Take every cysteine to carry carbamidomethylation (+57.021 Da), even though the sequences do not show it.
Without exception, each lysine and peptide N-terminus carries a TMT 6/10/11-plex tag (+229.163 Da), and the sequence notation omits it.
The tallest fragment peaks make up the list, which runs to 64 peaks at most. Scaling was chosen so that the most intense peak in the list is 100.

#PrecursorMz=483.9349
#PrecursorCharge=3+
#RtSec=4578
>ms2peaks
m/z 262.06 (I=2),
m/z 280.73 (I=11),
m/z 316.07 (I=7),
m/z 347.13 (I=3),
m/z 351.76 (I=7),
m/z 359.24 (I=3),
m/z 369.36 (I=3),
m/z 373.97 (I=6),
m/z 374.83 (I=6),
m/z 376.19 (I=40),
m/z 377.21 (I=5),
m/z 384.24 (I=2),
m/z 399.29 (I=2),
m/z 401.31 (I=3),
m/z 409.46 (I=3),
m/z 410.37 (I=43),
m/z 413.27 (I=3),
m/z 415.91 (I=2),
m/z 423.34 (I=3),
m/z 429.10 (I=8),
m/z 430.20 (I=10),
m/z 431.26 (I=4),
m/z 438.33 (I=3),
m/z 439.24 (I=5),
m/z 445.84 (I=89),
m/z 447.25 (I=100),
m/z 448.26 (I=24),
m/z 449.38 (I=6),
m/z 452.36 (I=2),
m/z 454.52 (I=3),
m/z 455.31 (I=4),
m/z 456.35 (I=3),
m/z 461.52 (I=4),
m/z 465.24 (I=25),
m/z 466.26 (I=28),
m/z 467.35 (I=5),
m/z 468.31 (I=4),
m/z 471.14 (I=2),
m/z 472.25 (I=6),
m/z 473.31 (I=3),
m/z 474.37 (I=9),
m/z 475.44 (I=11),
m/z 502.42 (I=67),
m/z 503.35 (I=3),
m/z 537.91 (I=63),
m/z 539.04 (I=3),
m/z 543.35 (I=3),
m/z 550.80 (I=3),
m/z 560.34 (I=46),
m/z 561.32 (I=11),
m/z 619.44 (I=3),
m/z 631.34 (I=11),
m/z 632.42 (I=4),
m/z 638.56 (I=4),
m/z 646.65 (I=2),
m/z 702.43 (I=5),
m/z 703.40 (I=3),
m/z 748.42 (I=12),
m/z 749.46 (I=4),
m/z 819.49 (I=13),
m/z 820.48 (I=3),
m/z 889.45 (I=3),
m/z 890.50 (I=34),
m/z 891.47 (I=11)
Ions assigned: 376.19 is y3+ +NSR, 447.25 is y4+ +A, 560.34 is y5+ +I, 280.73 is y5++, 631.34 is y6+ +A, 702.43 is y7+ +A, 351.76 is y7++, 359.24 is b1+ +E, 472.25 is b2+ +L, 619.44 is b3+ +F, 748.42 is b4+ +E, 819.49 is b5+ +A, 410.37 is b5++, 890.50 is b6+ +A, 445.84 is b6++, 502.42 is b7++ +I, 537.91 is b8++ +A, 430.20 is y4-NH3+, 377.21 is y3+ iso1, 431.26 is y4-NH3+ iso1, 448.26 is y4+ iso1, 561.32 is y5+ iso1, 632.42 is y6+ iso1, 703.40 is y7+ iso1, 749.46 is b4+ iso1, 820.48 is b5+ iso1, 891.47 is b6+ iso1
ID: ELFEAAIANSR
Confidence in the match: 0.99
Close rivals: none in contention
Calculated monoisotopic mass: 1448.7826 Da
Matched intensity: 77%
Backbone bonds with an ion: 8 of 10
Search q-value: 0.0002
From protein: ATP-binding region, ATPase-like (SEM0037, Q79N42)
Residues: 505-515
Species: Synechococcus elongatus
Precursor neutral mass: 1448.783 Da
Residues whose order the peaks leave open: N9-R11

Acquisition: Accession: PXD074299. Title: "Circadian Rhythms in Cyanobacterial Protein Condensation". This one is from Synechococcus elongatus PCC 7942 = FACHB-805. The study asks how the circadian clock controls glycogen metabolism in the cyanobacterium Synechococcus elongatus PCC 7942, focusing on rhythmic condensation of glycogen synthase GlgA. Cells collected at dawn and dusk were separated into insoluble pellet and soluble supernatant fractions, and their proteomes were compared by TMT-labelled quantitative proteomics. Recorded for this sample: strain: PCC 7942; time: dawn; extract: soluble supernatant fraction. The peptides come from proteins digested with trypsin. MS2 spectra: CID, acquired on Orbitrap Fusion Lumos. Fragments were measured at unit resolution, so match them within 0.5 m/z.